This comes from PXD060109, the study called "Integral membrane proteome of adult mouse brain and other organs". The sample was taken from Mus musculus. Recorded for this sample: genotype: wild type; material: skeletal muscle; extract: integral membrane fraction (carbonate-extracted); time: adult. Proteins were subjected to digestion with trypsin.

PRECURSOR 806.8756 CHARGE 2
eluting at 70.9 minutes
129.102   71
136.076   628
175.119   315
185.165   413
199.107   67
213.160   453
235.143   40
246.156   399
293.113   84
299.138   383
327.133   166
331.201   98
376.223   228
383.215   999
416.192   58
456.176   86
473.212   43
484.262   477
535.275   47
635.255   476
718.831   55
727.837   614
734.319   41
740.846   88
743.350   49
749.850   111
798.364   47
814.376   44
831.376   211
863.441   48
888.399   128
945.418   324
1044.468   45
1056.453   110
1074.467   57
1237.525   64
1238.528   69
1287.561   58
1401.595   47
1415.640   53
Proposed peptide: LVYYEGGPVC[Trioxidation]THAR
Confidence: 0.90
Chemical formula: C70H105N19O23S
Calculated mass: 1611.7351 Da
Mass error: +0.9 ppm
Explained intensity: 80%
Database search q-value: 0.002
From protein: Ryanodine receptor 1 (Ryr1, E9PZQ0)
Position in protein: 245-258
Order not fixed by the main ion series: L1-V2
Assignments: 136.076 (imm Y), 175.119 (y1), 185.165 (a2), 213.160 (b2), 246.156 (y2), 293.113 (int(YE)), 299.138 (int(YY-CO)), 327.133 (int(YY)), 376.223 (b3), 383.215 (y3), 416.192 (y7++), 456.176 (int(YYE)), 473.212 (y9++), 484.262 (y4), 635.255 (y5), 734.319 (y6), 798.364 (prec-NH3++), 831.376 (y7), 888.399 (y8), 945.418 (y9), 1056.453 (y10-H2O), 1074.467 (y10), 1237.525 (y11), 1238.528 (y11 isotope)